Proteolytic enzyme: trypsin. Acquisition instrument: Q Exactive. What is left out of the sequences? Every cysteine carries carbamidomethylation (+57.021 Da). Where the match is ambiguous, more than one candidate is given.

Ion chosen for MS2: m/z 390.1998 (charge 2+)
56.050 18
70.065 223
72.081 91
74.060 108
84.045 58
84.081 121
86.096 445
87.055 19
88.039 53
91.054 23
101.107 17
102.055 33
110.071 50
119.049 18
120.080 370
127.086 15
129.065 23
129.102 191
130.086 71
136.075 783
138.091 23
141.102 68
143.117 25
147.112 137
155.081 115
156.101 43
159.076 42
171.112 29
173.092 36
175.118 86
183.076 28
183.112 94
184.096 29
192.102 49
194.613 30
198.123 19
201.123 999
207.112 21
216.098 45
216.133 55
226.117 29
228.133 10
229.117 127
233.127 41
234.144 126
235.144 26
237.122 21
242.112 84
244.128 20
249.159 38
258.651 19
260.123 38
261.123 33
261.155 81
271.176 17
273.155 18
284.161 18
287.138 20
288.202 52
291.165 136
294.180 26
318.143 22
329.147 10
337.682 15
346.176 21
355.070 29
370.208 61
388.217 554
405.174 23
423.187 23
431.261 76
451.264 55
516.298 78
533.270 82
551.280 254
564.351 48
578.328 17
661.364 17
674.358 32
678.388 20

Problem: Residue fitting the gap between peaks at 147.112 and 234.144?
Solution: The match is serine (S): gap 87.032, residue mass 87.032.

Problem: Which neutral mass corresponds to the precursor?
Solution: With 1.00728 as the proton mass, (m/z − 1.00728) × 2 = 778.385 Da.

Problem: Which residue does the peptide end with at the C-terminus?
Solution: Lysine, K.

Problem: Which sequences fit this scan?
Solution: {"DLYPGSK": "98%"}

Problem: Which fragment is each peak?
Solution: 147.112 (y1); 234.144 (y2); 291.165 (y3); 388.217 (y4); 194.613 (y4 2+); 551.280 (y5); 229.117 (b2); 129.102 (y1-H2O); 130.086 (y1-NH3); 216.133 (y2-H2O); 273.155 (y3-H2O); 370.208 (y4-H2O); 533.270 (y5-H2O); 88.039 (a1); 201.123 (a2); 127.086 (internal PG-CO); 155.081 (internal PG); 233.127 (internal YP-CO); 242.112 (internal PGS); 261.123 (internal YP); 318.143 (internal YPG); 405.174 (internal YPGS); 70.065 (P immonium); 84.081 (K-NH3 immonium); 86.096 (L/I immonium); 101.107 (K immonium); 136.075 (Y immonium)

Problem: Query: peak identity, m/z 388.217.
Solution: m/z 388.217 is identified as y4, representing the last 4 residues (PGSK), charge 1+.

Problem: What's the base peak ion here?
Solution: m/z 201.123 corresponds to a2, i.e. the first 2 residues (DL), charge 1+, minus CO.

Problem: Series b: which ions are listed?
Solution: b2.